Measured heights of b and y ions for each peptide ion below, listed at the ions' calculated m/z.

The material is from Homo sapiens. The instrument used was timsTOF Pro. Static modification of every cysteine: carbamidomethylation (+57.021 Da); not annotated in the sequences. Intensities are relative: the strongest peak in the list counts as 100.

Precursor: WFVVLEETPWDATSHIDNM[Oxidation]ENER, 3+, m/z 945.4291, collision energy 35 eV
• 334.155(100) "b2+"
• 433.223(84) "b3+"
• 532.292(47) "b4+"
• 547.247(65) "y4+"
• 645.376(30) "b5+"
• 808.325(57) "y6+"
• 867.363(85) "y14++"
• 903.461(27) "b7+"
• 915.889(58) "y15++"
• 966.413(63) "y16++"
• 1004.509(42) "b8+"
• 1030.934(100) "y17++"
• 1095.456(80) "y18++"
• 1151.998(88) "y19++"
• 1201.532(74) "y20++"
• 1251.066(44) "y21++"
• 1266.063(58) "b21++"
• 1324.600(88) "y22++"

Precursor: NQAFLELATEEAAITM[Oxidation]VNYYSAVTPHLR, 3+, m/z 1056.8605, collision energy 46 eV
• 243.109(99) "b2+"
• 314.146(92) "b3+"
• 425.262(65) "y3+"
• 461.214(34) "b4+"
• 522.315(89) "y4+"
• 574.298(71) "b5+"
• 603.817(69) "y10++"
• 623.362(52) "y5+"
• 660.838(56) "y11++"
• 703.341(67) "b6+"
• 710.373(69) "y12++"
• 793.468(60) "y7+"
• 816.425(49) "b7+"
• 880.500(64) "y8+"
• 887.462(100) "b8+"
• 961.993(47) "y17++"
• 1043.563(13) "y9+"
• 1141.560(71) "y20++"
• 1177.078(51) "y21++"
• 1206.627(71) "y10+"
• 1233.620(60) "y22++"
• 1298.142(56) "y23++"
• 1320.670(26) "y11+"
• 1354.684(58) "y24++"
• 1388.669(83) "b13+"
• 1419.738(52) "y12+"
• 1428.218(17) "y25++"

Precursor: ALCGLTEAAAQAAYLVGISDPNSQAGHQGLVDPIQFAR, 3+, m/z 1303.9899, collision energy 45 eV
• 246.156(41) "y2+"
• 345.159(38) "b3+"
• 515.265(70) "b5+"
• 616.312(32) "b6+"
• 719.383(54) "y13++"
• 731.420(30) "y6+"
• 745.355(44) "b7+"
• 754.902(57) "y14++"
• 816.392(23) "b8+"
• 846.447(50) "y7+"
• 887.429(43) "b9+"
• 967.995(40) "y18++"
• 1069.025(45) "y20++"
• 1086.525(47) "b11+"
• 1125.567(70) "y21++"
• 1154.078(63) "y22++"
• 1157.562(47) "b12+"
• 1203.612(10) "y23++"
• 1228.599(56) "b13+"
• 1260.154(68) "y24++"
• 1377.204(45) "y26++"
• 1412.723(38) "y27++"
• 1476.752(69) "y28++"
• 1512.270(100) "y29++"
• 1603.815(10) "b16+"
• 1647.829(64) "y32++"

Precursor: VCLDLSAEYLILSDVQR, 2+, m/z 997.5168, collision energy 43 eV
• 488.217(56) "b4+"
• 517.273(36) "y4+"
• 601.301(12) "b5+"
• 604.305(69) "y5+"
• 688.333(41) "b6+"
• 717.389(100) "y6+"
• 759.371(42) "b7+"
• 830.473(98) "y7+"
• 888.413(55) "b8+"
• 943.557(26) "y8+"
• 1051.476(24) "b9+"
• 1106.620(13) "y9+"
• 1277.645(47) "b11+"
• 1393.732(57) "y12+"

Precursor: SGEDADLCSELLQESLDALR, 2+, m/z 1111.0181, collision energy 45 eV
• 274.103(100) "b3+"
• 359.240(80) "y3+"
• 474.267(29) "y4+"
• 575.194(51) "b6+"
• 587.351(54) "y5+"
• 674.383(86) "y6+"
• 688.278(76) "b7+"
• 803.426(17) "y7+"
• 848.309(74) "b8+"
• 931.484(81) "y8+"
• 1064.384(51) "b10+"
• 1157.652(31) "y10+"
• 1177.468(54) "b11+"
• 1418.610(16) "b13+"

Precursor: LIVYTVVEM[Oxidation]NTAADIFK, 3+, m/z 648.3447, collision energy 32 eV
• 227.175(100) "b2+"
• 294.181(53) "y2+"
• 407.265(51) "y3+"
• 522.292(22) "y4+"
• 590.355(21) "b5+"
• 593.329(35) "y5+"
• 664.366(23) "y6+"
• 765.414(7) "y7+"
• 809.395(26) "y14++"
• 879.457(20) "y8+"
• 917.534(20) "b8+"
• 1026.492(30) "y9+"
• 1155.535(7) "y10+"
• 1254.604(25) "y11+"

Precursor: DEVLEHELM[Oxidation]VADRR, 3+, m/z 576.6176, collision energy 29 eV
• 245.077(77) "b2+"
• 331.220(21) "y2+"
• 344.145(30) "b3+"
• 382.198(28) "y6++"
• 503.261(27) "y8++"
• 517.284(17) "y4+"
• 571.790(36) "y9++"
• 616.353(26) "y5+"
• 636.312(54) "y10++"
• 692.854(100) "y11++"
• 742.388(64) "y12++"
• 777.367(17) "b13++"
• 965.457(12) "b8+"

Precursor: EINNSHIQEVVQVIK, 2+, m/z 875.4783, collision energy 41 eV
• 260.197(77) "y2+"
• 359.265(79) "y3+"
• 471.220(57) "b4+"
• 487.324(94) "y4+"
• 558.252(90) "b5+"
• 586.392(90) "y5+"
• 685.461(36) "y6+"
• 695.311(100) "b6+"
• 808.395(64) "b7+"
• 814.503(56) "y7+"
• 936.453(48) "b8+"
• 942.562(32) "y8+"
• 1055.646(13) "y9+"
• 1065.496(74) "b9+"
• 1164.564(25) "b10+"
• 1192.705(40) "y10+"
• 1263.633(28) "b11+"
• 1490.760(11) "b13+"
• 1603.844(29) "b14+"

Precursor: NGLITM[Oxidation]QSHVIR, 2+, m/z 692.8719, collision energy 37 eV
• 285.156(98) "b3+"
• 288.203(47) "y2+"
• 387.271(45) "y3+"
• 398.240(46) "b4+"
• 499.287(38) "b5+"
• 524.330(50) "y4+"
• 611.362(51) "y5+"
• 739.421(66) "y6+"
• 774.381(34) "b7+"
• 886.456(52) "y7+"
• 987.504(54) "y8+"
• 998.472(37) "b9+"
• 1100.588(100) "y9+"

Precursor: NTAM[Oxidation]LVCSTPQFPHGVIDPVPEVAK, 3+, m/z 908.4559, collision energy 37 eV
• 287.135(78) "b3+"
• 434.170(57) "b4+"
• 543.314(88) "y5+"
• 547.254(51) "b5+"
• 630.851(56) "y12++"
• 646.323(51) "b6+"
• 679.377(100) "y13++"
• 739.435(57) "y7+"
• 806.354(52) "b7+"
• 865.467(89) "y16++"
• 959.507(57) "y18++"
• 967.546(98) "y9+"
• 1039.522(60) "y19++"
• 1219.116(100) "y22++"

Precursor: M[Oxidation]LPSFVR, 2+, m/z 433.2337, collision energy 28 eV
• 261.127(62) "b2+"
• 274.187(39) "y2+"
• 358.180(25) "b3+"
• 421.256(18) "y3+"
• 508.288(37) "y4+"
• 605.341(100) "y5+"
• 718.425(30) "y6+"

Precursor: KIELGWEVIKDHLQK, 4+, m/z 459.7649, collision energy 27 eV
• 371.229(58) "b3+"
• 441.264(78) "y7++"
• 490.798(56) "y8++"
• 541.334(23) "b5+"
• 640.341(21) "y5+"
• 648.359(21) "y10++"
• 676.870(62) "y11++"
• 727.414(39) "b6+"
• 768.436(100) "y6+"
• 856.456(35) "b7+"
• 980.589(26) "y8+"

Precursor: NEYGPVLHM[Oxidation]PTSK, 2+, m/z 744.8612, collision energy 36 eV
• 234.145(64) "y2+"
• 244.093(87) "b2+"
• 335.193(61) "y3+"
• 407.156(100) "b3+"
• 432.245(46) "y4+"
• 464.178(80) "b4+"
• 579.281(13) "y5+"
• 660.299(59) "b6+"
• 716.340(54) "y6+"
• 829.424(52) "y7+"
• 1025.545(46) "y9+"
• 1082.566(26) "y10+"
• 1245.630(26) "y11+"
• 1342.610(61) "b12+"

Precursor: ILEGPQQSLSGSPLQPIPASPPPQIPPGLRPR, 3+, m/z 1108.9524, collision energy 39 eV
• 396.746(49) "y7++"
• 453.288(63) "y8++"
• 614.370(44) "y11++"
• 638.351(16) "b6+"
• 662.896(25) "y12++"
• 695.431(21) "y6+"
• 706.412(39) "y13++"
• 766.409(20) "b7+"
• 790.457(100) "y15++"
• 792.484(19) "y7+"
• 853.441(27) "b8+"
• 895.525(5) "y17++"
• 959.555(31) "y18++"
• 966.525(43) "b9+"
• 1053.557(15) "b10+"
• 1064.623(21) "y20++"
• 1108.139(40) "y21++"
• 1110.579(47) "b11+"
• 1136.650(30) "y22++"
• 1180.166(20) "y23++"
• 1236.708(27) "y24++"
• 1280.224(35) "y25++"
• 1535.806(25) "b15+"